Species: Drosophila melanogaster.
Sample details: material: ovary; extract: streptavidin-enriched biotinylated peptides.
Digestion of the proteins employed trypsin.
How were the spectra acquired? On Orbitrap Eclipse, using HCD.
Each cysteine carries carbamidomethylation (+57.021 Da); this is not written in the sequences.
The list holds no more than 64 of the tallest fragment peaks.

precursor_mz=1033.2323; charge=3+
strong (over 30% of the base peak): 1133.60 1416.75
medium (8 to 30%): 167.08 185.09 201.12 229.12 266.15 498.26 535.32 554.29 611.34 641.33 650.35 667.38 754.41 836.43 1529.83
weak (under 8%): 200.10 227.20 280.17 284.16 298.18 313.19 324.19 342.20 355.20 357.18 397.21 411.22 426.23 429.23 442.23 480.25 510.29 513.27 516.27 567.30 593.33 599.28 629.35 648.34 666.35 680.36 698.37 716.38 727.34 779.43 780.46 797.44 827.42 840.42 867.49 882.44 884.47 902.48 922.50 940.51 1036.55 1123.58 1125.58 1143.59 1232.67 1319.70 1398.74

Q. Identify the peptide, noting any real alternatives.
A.
- EVISSLSVSPSGLAQLLPSVPSIWDQLFK, 0.99

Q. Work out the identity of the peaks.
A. 167.08: internal SP-H2O, 185.09: internal SP, 200.10: internal AQ, 201.12: a2, 229.12: b2, 266.15: internal VSP-H2O, 280.17: internal LPS-H2O, 284.16: internal VSP, 298.18: internal LPS, 313.19: internal LAQ, 324.19: b3-H2O, 342.20: b3, 355.20: internal PSGL, 357.18: internal DQL, 411.22: b4-H2O, 426.23: internal PSGLA, 429.23: b4, 498.26: b5-H2O, 516.27: b5, 535.32: y4, 554.29: internal PSGLAQ, 567.30: y9²⁺, 599.28: internal PSIWD, 611.34: b6-H2O, 629.35: b6, 650.35: y5, 698.37: b7-H2O, 716.38: b7, 727.34: internal PSIWDQ, 797.44: b8-H2O, 836.43: y6, 884.47: b9-H2O, 902.48: b9, 1036.55: y8, 1125.58: b12-H2O, 1133.60: y9, 1143.59: b12, 1232.67: y10, 1319.70: y11, 1398.74: y12-H2O, 1416.75: y12, 1529.83: y13